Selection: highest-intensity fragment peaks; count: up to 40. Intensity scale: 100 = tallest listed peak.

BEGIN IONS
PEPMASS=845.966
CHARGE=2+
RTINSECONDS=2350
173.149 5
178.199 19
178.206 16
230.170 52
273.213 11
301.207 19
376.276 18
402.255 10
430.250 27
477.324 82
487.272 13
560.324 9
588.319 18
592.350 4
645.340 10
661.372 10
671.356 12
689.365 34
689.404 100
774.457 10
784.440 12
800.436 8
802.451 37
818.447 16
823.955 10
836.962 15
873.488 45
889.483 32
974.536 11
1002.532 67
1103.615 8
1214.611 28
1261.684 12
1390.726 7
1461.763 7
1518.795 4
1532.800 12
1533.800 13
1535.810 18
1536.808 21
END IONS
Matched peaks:
- y1, 376.276
- y2, 477.324
- y3, 592.350
- y4, 689.404
- y5, 818.447
- y6, 889.483
- y8, 1103.615
- y10, 1261.684
- y11, 1390.726
- b1, 301.207
- b2, 430.250
- b3, 487.272
- b4, 588.319
- b5, 689.365
- b6, 802.451
- b7, 873.488
- b8, 1002.532
- b10, 1214.611
- y5-18, 800.436
- b5-18, 671.356
- b6-18, 784.440
- a1, 273.213
- a2, 402.255
- a4, 560.324
- a5, 661.372
- a6, 774.457
- a8, 974.536
- parent-18^2+, 836.962
- whole tag, 230.170
Top hit: (tmt)-AEGTTIAEPDTK(tmt)
Estimated probability: 99%
Modifications: a TMT 6/10/11-plex tag on the N-terminus and a TMT 6/10/11-plex tag on K12 | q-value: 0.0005 | Source protein: CapZ-interacting protein (Rcsd1, Q3UZA1) | Protein positions: 357-368

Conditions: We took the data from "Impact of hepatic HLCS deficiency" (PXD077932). The biological material was derived from Mus musculus. Enzyme: trypsin. How were the spectra acquired? On Orbitrap Fusion Lumos, using HCD.